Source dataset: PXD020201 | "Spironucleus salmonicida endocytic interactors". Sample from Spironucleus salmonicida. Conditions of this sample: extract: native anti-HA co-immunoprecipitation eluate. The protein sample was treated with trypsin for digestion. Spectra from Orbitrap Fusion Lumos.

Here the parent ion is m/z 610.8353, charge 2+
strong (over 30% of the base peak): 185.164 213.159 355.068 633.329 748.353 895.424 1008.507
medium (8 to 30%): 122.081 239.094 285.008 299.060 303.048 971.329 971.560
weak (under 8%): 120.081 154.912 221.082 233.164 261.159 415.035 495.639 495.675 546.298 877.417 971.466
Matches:
1) LVIFDSSGVQR, probability 99%
Monoisotopic mass: 1219.6561 Da | Intensity explained: 60% | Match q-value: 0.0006 | Protein match: Uncharacterized protein (SS50377_16331, V6LHJ1) | Precursor neutral mass: 1219.656 Da | Order not fixed by the main ion series: L1-V2, S7-R11
Annotated peaks: imm(F) at 120.08 | a2 at 185.16 | b2 at 213.16 | internal IF-CO at 233.16 | internal IF at 261.16 | y5 at 546.30 | y6 at 633.33 | y7 at 748.35 | y8-H2O at 877.42 | y8 at 895.42 | y9 at 1008.51